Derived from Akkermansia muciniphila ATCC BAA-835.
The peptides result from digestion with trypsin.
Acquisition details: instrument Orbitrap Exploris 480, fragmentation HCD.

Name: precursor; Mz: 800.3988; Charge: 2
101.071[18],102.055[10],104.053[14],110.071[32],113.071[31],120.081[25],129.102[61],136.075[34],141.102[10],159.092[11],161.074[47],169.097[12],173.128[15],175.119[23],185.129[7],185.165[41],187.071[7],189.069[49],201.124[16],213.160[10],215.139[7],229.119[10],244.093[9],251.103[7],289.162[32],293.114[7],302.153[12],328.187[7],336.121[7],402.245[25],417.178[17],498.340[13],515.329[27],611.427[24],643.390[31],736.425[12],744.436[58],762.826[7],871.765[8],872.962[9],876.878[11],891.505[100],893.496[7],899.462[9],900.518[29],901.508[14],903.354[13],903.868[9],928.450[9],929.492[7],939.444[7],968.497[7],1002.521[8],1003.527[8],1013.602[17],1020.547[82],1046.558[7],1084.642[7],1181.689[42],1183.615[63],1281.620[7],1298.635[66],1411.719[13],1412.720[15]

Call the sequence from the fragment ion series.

Precursor at m/z 800.3988 and 2+, hence neutral mass 1598.783 Da.

y ladder as read from the C-terminus, with water plus a proton (19.018) as the base:
y1 175.119: +156.101 = R
y2 289.162: +114.043 = N
y3 402.245: +113.083 = L/I
y4 515.329: +113.084 = L/I
y5 643.390: +128.061 = Q
y6 744.436: +101.046 = T
y7 891.505: +147.069 = F
y8 1020.547: +129.042 = E
y9 1183.615: +163.068 = Y
y10 1298.635: +115.020 = D
y11 1411.719: +113.084 = L/I
End of the y ladder to MH+: 188.07 = maybe G + M, or S + T; order not shown

b series, reading in from the N-terminus, initial value a proton (1.007):
b2 189.069: +188.062 = maybe G + M, or S + T; order not shown
b3 302.153: +113.084 = L/I
b4 417.178: +115.025 = D

Result: [gap 188.062]LDYEFTQLLNR, incomplete where a mass is shown. Any L could be I.

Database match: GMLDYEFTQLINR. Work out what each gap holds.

188.062 = GM (calculated 188.062)
Calculated mass 1598.776 Da; observed 1598.783 Da.

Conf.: confident
Marked peaks:
101.07,imm Q
102.06,imm E
104.05,imm M
120.08,imm F
136.08,imm Y
161.07,a2+
175.12,y1+
189.07,b2+
201.12,internal LD-CO
229.12,internal LD
289.16,y2+
293.11,internal YE
302.15,b3+
402.25,y3+
417.18,b4+
515.33,y4+
643.39,y5+
744.44,y6+
891.51,y7+
1003.53,y8-NH3+
1020.55,y8+
1183.62,y9+
1281.62,y10-NH3+
1298.64,y10+
1411.72,y11+
1412.72,y11+ 13C